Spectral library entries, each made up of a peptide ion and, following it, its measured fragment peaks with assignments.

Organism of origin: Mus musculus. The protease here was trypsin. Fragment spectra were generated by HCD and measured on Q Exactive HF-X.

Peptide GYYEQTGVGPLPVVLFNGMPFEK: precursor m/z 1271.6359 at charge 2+
[106.841,76]
[112.097,83]
[136.076,232] imm Y
[155.795,79]
[175.121,86]
[215.555,999]
[291.829,79]
[293.113,191] YE internal
[303.910,282]
[303.953,316]
[374.172,85] PFE internal
[384.154,131] b3
[412.878,93]
[416.112,74]
[421.172,104] YEQ internal
[513.199,123] b4
[520.275,661] y4
[626.326,84]
[708.339,173] y6
[742.300,97] b6
[796.366,91]
[799.341,121]
[822.381,218] y7
[874.068,101]
[880.380,256] b8-H2O
[881.361,104] b8-NH3
[898.390,187] b8
[969.455,219] y8
[1082.528,172] y9
[1181.584,235] y10
[1262.557,147]
[1377.717,431] y12
[1587.858,418] y14
[1644.877,571] y15
Estimated confidence: 0.99

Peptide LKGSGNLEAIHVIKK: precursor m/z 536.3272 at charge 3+
[102.056,57] imm E
[104.053,75]
[110.072,102] imm H
[129.102,999] y1-H2O
[130.087,59] y1-NH3
[136.076,38]
[146.064,48]
[147.113,119] y1
[173.129,46]
[174.059,34]
[175.120,37]
[197.165,41]
[201.123,25]
[204.135,25]
[216.721,29]
[225.161,26] b2-NH3
[226.155,53]
[242.186,101] b2
[244.166,46]
[248.161,49]
[253.094,32]
[275.208,56] y2
[310.115,35]
[312.713,33] y5++
[321.682,56]
[355.200,46]
[388.291,39] y3
[421.147,31]
[439.159,43]
[487.360,40] y4
[492.628,31]
[492.960,56]
[498.633,116] y14+++
[498.777,112]
[505.223,31]
[527.288,88]
[557.307,26] b6
[560.810,36] b11++
[585.297,32]
[610.342,31] b12++
[611.376,39] y11++
[612.207,149]
[624.419,75] y5
[642.357,190]
[654.890,26] y12++
[658.393,38]
[674.391,39] y13-H2O++
[674.889,61] y13-NH3++
[683.398,300] y13++
[717.854,29]
[719.359,45]
[723.297,55]
[737.507,33] y6
[747.443,37] y14++
[753.390,69]
[771.401,72]
[808.541,53] y7
[826.470,29]
[832.443,98]
[870.468,31] b9
[871.467,32] b9 M+1
[937.585,61] y8
[945.526,38]
[996.549,33]
Estimated confidence: 0.99

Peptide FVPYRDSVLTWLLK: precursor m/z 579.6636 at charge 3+
[107.676,16]
[120.071,19]
[120.081,696] imm F
[129.103,126] y1-H2O
[130.065,36]
[130.086,65] y1-NH3
[136.076,26] imm Y
[147.113,130] y1
[159.092,137] imm W
[178.093,15]
[197.653,18]
[199.179,18]
[215.600,171]
[219.149,828] a2
[225.870,18]
[242.188,18] y2-H2O
[246.127,44]
[247.145,198] b2
[260.197,141] y2
[260.837,16]
[272.176,16]
[274.123,18]
[288.136,21] TW internal
[303.922,90]
[310.145,32]
[336.680,19]
[345.682,74]
[359.679,23]
[373.282,78] y3
[401.217,23] LTW internal
[402.227,17]
[416.222,23]
[457.745,25]
[466.740,18]
[467.247,21]
[491.946,27]
[497.618,131] y12+++
[532.254,18] PYRD internal
[545.790,33]
[550.782,34]
[559.357,39] y4
[559.787,68]
[565.570,15]
[602.327,24]
[616.334,30]
[619.283,23] PYRDS internal
[660.407,65] y5
[690.360,26]
[697.390,51] y11++
[718.355,99] PYRDSV internal
[737.408,40] y12-NH3++
[745.764,28]
[745.923,999] y12++
[746.268,34]
[764.361,24]
[773.490,63] y6
[831.433,40]
[914.468,33]
[915.450,20]
[932.484,81]
[1118.569,83]
[1203.651,32]
[1231.641,82]
[1344.722,61]
Estimated confidence: 0.99

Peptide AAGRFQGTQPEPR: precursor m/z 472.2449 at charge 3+
[101.071,71] imm Q
[102.055,89] imm E
[104.053,166]
[110.072,120]
[115.087,111] a2
[129.091,46]
[129.102,999]
[130.087,130]
[136.062,391]
[136.076,161]
[141.066,115]
[143.082,78] b2
[147.113,252]
[152.057,237]
[153.102,49]
[159.076,262]
[171.076,46]
[175.119,143] y1
[187.071,247]
[201.105,50]
[216.135,89]
[216.567,170]
[218.150,65]
[240.134,112]
[247.076,56]
[249.160,64]
[249.637,79] y4++
[258.144,53]
[272.172,240] y2
[275.207,54]
[302.099,74]
[303.915,68]
[348.073,54]
[368.228,52]
[379.705,160]
[386.241,284]
[425.724,105]
[431.140,47]
[435.220,52]
[444.228,46]
[455.224,41]
[463.732,77]
[481.240,55] y4-NH3
[498.268,366] y4
[514.332,100]
[538.253,48]
[548.678,63]
[558.623,52]
[612.297,42] b12-NH3++
[636.824,86] y11++
[643.378,76]
[645.375,69]
[672.339,41] y12++
[688.350,43] b7
[692.827,44]
[732.421,100]
[753.371,42]
[758.406,309]
[759.399,87]
[771.389,58] b8-H2O
[789.397,49] b8
[798.359,53]
[829.343,46]
[850.446,191]
Estimated confidence: 0.99